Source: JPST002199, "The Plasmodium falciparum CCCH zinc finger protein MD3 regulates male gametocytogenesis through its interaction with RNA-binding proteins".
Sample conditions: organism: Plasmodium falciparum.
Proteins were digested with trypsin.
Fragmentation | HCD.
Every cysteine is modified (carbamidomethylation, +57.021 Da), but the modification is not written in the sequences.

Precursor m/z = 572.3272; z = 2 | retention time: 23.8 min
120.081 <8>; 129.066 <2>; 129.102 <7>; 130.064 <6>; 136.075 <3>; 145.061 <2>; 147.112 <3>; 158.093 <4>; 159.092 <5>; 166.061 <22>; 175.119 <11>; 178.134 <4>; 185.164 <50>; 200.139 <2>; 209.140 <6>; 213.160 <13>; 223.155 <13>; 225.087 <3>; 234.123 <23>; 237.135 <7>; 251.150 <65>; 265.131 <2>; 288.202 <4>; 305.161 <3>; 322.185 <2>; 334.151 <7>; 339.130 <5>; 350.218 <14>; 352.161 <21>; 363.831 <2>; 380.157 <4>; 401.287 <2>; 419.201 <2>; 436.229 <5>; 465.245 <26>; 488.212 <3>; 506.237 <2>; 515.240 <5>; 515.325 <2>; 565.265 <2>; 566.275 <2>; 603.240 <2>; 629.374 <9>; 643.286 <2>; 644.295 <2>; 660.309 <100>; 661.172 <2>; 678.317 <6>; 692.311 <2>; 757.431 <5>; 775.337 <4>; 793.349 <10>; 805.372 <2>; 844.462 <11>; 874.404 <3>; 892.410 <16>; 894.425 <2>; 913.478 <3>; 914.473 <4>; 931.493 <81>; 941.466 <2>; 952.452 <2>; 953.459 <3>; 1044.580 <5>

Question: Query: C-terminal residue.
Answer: Arginine, R.

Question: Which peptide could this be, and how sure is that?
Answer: VISSQNNILR
Posterior probability: 99%

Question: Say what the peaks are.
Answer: {"175.119": "y1", "288.202": "y2", "401.287": "y3", "515.325": "y4", "629.374": "y5", "757.431": "y6", "844.462": "y7", "931.493": "y8", "1044.580": "y9", "213.160": "b2", "158.093": "y1-17", "913.478": "y8-18", "914.473": "y8-17", "185.164": "a2"}

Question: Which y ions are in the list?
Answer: y1, y2, y3, y4, y5, y6, y7, y8 and y9.